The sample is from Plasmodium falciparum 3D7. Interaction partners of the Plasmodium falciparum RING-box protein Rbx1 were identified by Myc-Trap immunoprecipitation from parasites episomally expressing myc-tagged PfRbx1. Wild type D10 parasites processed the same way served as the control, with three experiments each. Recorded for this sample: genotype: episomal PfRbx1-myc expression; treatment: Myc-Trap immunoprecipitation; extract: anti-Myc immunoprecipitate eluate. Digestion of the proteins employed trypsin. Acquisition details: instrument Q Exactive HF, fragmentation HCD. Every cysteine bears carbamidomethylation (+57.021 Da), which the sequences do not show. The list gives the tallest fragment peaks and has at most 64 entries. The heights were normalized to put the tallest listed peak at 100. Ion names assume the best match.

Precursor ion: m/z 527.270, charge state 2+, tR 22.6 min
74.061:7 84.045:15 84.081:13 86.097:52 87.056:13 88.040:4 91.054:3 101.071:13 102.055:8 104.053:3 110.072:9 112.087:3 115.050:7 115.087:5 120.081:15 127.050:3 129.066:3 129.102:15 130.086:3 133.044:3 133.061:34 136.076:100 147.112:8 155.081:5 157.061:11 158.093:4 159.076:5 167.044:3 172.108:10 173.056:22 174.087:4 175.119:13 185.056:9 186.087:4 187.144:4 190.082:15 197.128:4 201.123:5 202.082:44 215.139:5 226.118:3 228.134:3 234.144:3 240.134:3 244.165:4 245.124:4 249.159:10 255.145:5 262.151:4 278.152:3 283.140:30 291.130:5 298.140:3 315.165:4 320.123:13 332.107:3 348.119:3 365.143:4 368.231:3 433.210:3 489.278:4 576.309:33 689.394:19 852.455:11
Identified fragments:
175.12 → y1
262.15 → y2
489.28 → y4
576.31 → y5
689.39 → y6
852.46 → y7
202.08 → b2
365.14 → b3
158.09 → y1-NH3
245.12 → y2-NH3
185.06 → b2-NH3
348.12 → b3-NH3
174.09 → a2
201.12 → internal LS
228.13 → internal NI
315.17 → internal LSN
86.10 → imm L/I
87.06 → imm N
112.09 → imm R-NH3
136.08 → imm Y
Likeliest peptide: SNYLSNISR
Confidence in the match: almost certain, 99%
Modifications: none
Elemental formula: C44H72N14O16
Share of listed intensity explained: 49%
Backbone bonds with an ion: 6 of 8
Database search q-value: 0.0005
Protein match: U5 small nuclear ribonucleoprotein component, putative (PF3D7_1003800, Q8IJZ9)
Location: 224-232
Protein's organism: Plasmodium falciparum
Measured neutral mass: 1052.525 Da
Residues the ladder does not order: S1-N2, N6-I7